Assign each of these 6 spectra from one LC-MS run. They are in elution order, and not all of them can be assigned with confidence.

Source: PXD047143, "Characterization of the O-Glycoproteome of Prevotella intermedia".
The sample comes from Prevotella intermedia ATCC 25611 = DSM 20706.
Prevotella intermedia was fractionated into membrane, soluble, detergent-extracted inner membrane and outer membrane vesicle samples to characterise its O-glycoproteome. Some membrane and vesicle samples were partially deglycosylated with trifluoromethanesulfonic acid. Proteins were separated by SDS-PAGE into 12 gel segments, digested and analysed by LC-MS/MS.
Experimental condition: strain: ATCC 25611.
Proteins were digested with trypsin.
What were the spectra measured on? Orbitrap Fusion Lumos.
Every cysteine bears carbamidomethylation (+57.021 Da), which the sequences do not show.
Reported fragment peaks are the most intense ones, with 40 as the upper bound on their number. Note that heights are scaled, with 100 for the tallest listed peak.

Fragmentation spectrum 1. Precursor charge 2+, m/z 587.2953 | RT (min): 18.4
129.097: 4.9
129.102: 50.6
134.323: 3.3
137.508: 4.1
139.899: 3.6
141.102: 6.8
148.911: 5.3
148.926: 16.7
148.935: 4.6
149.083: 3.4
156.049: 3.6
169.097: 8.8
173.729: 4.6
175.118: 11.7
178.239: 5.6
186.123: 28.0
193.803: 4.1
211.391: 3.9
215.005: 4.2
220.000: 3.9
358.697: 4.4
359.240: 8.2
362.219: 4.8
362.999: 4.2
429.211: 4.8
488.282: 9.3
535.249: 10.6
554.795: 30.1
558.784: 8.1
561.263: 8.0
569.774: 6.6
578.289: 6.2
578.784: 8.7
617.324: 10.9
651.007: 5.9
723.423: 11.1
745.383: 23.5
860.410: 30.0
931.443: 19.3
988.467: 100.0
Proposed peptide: GKGADQEEAIR
Certainty: 99%
Other contenders: n/a
Calculated mass: 1172.5786 Da
Intensity explained: 56%
Order not shown by the fragments: A9-I10
Peak assignments:
988.47	y9
860.41	y7
186.12	b2
745.38	y6
931.44	y8
175.12	y1
617.32	y5
488.28	y4
169.10	b2-NH3
578.78	precursor-NH3^2
359.24	y3
558.78	y10^2
578.29	precursor-H2O^2
429.21	b5

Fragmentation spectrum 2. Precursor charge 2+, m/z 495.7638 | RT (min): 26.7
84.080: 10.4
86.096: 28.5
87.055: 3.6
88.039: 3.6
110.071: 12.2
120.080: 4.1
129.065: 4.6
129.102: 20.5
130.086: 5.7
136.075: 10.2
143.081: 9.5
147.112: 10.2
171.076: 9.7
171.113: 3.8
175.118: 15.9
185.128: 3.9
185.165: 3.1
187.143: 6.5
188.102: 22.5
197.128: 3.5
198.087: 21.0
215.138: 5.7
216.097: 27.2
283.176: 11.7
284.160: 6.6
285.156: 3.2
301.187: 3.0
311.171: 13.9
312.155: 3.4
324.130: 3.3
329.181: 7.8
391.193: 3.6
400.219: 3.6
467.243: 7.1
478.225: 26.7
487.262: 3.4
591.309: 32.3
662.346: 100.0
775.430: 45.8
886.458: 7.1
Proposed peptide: NTIALSTDR
Certainty: 99%
Other contenders: n/a
Calculated mass: 989.5142 Da
Intensity explained: 72%
Order not shown by the fragments: N1-T2, T7-D8
Peak assignments:
662.35	y6
775.43	y7
591.31	y5
86.10	immonium L/I
216.10	b2
478.23	y4
188.10	a2
198.09	b2-H2O
175.12	y1
311.17	b3-H2O
329.18	b3
187.14	internal-TI-CO
215.14	internal-TI
185.13	internal-IA
400.22	b4
391.19	y3
87.06	a1
88.04	immonium D
197.13	internal-TI-H2O
312.16	b3-NH3
301.19	a3

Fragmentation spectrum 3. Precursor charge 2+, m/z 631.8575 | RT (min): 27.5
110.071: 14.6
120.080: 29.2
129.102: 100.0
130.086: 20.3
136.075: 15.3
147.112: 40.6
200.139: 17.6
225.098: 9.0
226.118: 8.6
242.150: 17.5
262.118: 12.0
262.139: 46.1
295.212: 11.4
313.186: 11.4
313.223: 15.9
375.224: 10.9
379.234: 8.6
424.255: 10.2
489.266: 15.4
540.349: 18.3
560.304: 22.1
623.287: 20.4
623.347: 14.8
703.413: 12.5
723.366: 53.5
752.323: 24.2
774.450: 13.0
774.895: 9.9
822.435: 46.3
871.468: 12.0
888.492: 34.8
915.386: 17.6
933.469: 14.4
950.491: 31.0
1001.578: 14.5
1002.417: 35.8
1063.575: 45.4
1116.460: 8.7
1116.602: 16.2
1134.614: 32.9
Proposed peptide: KALQVYANIDK
Certainty: 99%
Other contenders: n/a
Calculated mass: 1261.7030 Da
Intensity explained: 78%
Order not shown by the fragments: none
Peak assignments:
129.10	y1-H2O
723.37	y6
822.44	y7
262.14	y2
1063.58	y9
147.11	y1
888.49	b8
1134.61	y10
950.49	y8
560.30	y5
130.09	y1-NH3
540.35	b5
200.14	b2
242.15	internal-LQ
1116.60	b10
313.22	b3
489.27	y4
136.08	immonium Y
623.35	precursor-NH3^2
1001.58	b9
933.47	y8-NH3
774.45	b7
703.41	b6
871.47	b8-NH3
313.19	internal-ALQ
295.21	b3-H2O
375.22	y3
424.26	b4-NH3

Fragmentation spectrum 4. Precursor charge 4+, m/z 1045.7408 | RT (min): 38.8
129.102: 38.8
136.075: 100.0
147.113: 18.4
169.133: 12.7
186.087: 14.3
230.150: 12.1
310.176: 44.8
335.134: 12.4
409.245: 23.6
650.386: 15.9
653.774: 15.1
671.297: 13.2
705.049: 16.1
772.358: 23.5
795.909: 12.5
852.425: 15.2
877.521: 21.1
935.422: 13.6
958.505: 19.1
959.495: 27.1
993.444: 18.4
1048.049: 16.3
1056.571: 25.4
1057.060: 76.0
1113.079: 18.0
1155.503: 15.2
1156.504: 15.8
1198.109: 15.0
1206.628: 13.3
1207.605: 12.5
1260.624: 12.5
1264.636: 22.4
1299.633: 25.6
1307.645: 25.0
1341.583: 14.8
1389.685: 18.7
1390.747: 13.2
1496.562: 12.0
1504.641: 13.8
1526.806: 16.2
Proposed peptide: TKNDGAGQYGYNAYSNGDQPVYNIHNSM[Oxidation]VQLNAGIVYK
Certainty: 60%
Other contenders: something unlisted, probability 40%
Peak assignments:
136.08	immonium Y
310.18	y2
129.10	y1-H2O
409.25	y3
772.36	b8
877.52	y8
147.11	y1
650.39	y6
1156.50	b11 M+1
1155.50	b11
186.09	internal-GAG
935.42	b9
335.13	internal-GYN
230.15	b2

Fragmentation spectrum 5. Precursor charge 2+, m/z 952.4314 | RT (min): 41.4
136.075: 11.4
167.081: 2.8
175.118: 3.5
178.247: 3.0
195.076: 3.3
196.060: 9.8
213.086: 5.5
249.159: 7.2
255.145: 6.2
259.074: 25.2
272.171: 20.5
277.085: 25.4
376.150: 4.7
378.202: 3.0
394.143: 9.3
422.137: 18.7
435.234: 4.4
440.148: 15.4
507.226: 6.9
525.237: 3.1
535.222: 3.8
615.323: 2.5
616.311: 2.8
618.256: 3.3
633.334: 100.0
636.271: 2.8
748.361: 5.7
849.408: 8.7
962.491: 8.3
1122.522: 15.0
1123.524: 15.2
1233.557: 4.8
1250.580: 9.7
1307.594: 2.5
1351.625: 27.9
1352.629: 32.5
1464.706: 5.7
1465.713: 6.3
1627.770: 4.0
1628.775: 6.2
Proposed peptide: EM[Oxidation]YITQCLTDPTYPR
Certainty: 99%
Other contenders: n/a
Calculated mass: 1902.8492 Da
Intensity explained: 89%
Order not shown by the fragments: E1-M2, P11-T12
Peak assignments:
633.33	y5
1352.63	y11 M+1
1351.63	y11
277.09	b2
259.07	b2-H2O
272.17	y2
422.14	b3-H2O
440.15	b3
1123.52	y9 M+1
1122.52	y9
136.08	immonium Y
1250.58	y10
849.41	y7
962.49	y8
1465.71	y12 M+1
1628.78	y13 M+1
255.15	y2-NH3
1464.71	y12
748.36	y6
213.09	b2-CH4SO
1233.56	y10-NH3
376.15	b3-CH4SO
435.23	y3
1627.77	y13
535.22	b4-H2O
175.12	y1
525.24	internal-M[Oxidation]YIT
378.20	internal-YIT
616.31	y5-NH3
636.27	b5-H2O
615.32	y5-H2O

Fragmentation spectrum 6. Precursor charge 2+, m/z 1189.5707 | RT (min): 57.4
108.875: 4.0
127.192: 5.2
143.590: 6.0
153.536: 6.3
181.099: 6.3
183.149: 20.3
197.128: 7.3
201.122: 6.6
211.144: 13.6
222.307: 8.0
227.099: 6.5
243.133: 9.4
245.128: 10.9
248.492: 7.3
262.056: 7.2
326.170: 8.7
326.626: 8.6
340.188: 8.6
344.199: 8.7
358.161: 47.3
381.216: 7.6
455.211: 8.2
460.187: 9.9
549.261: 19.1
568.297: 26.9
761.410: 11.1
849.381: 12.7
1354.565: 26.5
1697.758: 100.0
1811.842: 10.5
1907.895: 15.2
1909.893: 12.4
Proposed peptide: IEDLPIPFVCCASDIVSGTER
Certainty: 90%
Other contenders: n/a
Calculated mass: 2377.1294 Da
Intensity explained: 72%
Order not shown by the fragments: I1-E2, P7-V9, C10-D14, I15-V16, S17-R21
Peak assignments:
1697.76	y15
358.16	b3
568.30	b5
1354.57	y12
183.15	internal-LP-CO
549.26	y5
1907.90	y17
211.14	internal-LP
849.38	y15^2
761.41	y7
245.13	internal-PF
243.13	b2
326.17	internal-DLP
344.20	internal-PFV
455.21	internal-EDLP